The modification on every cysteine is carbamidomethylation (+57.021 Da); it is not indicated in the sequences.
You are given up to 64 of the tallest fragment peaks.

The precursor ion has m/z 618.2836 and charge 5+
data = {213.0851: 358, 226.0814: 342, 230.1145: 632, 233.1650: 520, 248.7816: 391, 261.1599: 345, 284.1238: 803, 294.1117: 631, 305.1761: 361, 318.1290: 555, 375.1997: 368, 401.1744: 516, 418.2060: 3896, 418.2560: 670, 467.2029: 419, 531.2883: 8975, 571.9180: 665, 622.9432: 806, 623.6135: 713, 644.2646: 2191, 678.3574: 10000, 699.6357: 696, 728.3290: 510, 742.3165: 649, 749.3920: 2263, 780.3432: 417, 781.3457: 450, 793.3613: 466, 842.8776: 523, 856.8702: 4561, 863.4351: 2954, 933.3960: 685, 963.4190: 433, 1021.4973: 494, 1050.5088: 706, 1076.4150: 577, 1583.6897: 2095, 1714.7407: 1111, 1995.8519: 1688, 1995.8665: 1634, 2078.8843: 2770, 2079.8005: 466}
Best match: GERGEDSSEEKHLEEPGETQNAFLNER, probability 90%
Calculated mass: 3086.3813 Da
Bond coverage: 12 of 26
Protein's organism: Homo sapiens
Observed mass: 3086.382 Da
Order not fixed by the main ion series: G1-D6, S7-E10, K11-E14, P16-G17, N25-R27
Matched peaks: 230.1145 [int(TQ)] | 233.1650 [int(FL-CO)] | 261.1599 [int(FL)] | 284.1238 [int(EPG)] | 375.1997 [y6^2] | 401.1744 [y3-NH3] | 418.2060 [y3] | 531.2883 [y4] | 622.9432 [b17^3] | 644.2646 [b6] | 678.3574 [y5] | 699.6357 [b19^3] | 742.3165 [b20^3] | 749.3920 [y6] | 780.3432 [b21^3] | 856.8702 [b15^2] | 863.4351 [y7] | 1076.4150 [b10] | 1583.6897 [b14] | 1995.8519 [b18] | 2078.8843 [b19-H2O]

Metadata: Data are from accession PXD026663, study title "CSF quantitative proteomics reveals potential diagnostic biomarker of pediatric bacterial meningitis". Organism: Homo sapiens. Experimental condition: material: cerebrospinal fluid. Digestion enzyme: trypsin. Mass spectrometer: Q Exactive. Peaks come from MaxQuant's processed lists, in which most multiply charged fragments are given as 1+.